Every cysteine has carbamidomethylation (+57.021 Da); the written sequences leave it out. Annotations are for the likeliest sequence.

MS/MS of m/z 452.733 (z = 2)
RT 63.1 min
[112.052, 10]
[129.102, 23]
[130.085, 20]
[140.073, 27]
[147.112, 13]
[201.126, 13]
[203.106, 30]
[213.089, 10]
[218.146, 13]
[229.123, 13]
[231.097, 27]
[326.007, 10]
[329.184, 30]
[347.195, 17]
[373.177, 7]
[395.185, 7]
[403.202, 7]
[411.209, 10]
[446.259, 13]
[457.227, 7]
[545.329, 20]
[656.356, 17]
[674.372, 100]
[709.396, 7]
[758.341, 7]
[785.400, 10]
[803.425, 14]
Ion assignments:
- y1 +K, 147.112
- y2 +A, 218.146
- y3 +E, 347.195
- y4 +V, 446.259
- y5 +V, 545.329
- y6 +E, 674.372
- y7 +E, 803.425
- b2 +TE, 231.097
- y1-18, 129.102
- y1-17, 130.085
- y2-17, 201.126
- y3-18, 329.184
- y6-18, 656.356
- y7-18, 785.400
- b2-18, 213.089
- a2, 203.106
- int(EEVV), 457.227
Matches:
#1 TEEVVEAK: 99%
Formula: C38H65N9O16
Calculated monoisotopic mass: 903.4549 Da
Share of listed intensity explained: 78%
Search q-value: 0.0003
Neutral mass: 903.451 Da
Residues whose order the peaks leave open: none

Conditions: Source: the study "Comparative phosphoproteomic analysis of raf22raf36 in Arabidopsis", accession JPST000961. Species sampled: Arabidopsis thaliana. The enzyme used for digestion was trypsin. Data acquired on TripleTOF 5600.